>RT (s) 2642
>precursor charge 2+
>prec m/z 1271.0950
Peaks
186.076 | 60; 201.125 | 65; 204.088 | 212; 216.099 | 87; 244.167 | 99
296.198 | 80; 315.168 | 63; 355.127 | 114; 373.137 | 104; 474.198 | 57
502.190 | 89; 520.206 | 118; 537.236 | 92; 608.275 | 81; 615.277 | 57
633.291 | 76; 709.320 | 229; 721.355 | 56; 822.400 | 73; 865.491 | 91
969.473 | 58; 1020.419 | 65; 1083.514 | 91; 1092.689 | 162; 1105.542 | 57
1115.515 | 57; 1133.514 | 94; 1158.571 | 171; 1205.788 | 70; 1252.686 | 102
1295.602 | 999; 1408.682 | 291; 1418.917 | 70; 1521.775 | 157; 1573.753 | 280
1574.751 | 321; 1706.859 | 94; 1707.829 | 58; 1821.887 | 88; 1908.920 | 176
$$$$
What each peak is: 537.236 y4 | 608.275 y5 | 709.320 y6 | 822.400 y7 | 969.473 y8 | 1083.514 y9 | 1295.602 y11 | 1408.682 y12 | 1521.775 y13 | 1706.859 y15 | 1821.887 y16 | 1908.920 y17 | 373.137 b3 | 520.206 b4 | 633.291 b5 | 1020.419 b9 | 1133.514 b10 | 355.127 b3-H2O | 502.190 b4-H2O | 615.277 b5-H2O | 1115.515 b10-H2O | 201.125 internal LS | 474.198 internal PDNF
First choice: EDQFLSDGQLLPDNFITAC(cam)TEK (very likely)
Modifications: carbamidomethylation on C19; Theoretical neutral mass: 2540.1741 Da; Error: +0.5 ppm; Explained intensity: 62%; Bond coverage: 14 of 21; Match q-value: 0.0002

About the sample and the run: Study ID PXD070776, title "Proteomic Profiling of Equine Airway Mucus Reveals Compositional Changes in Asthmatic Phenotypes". Taxon: Equus caballus. The peptides come from proteins digested with trypsin. The spectra come from Q Exactive HF, and fragmentation was by HCD.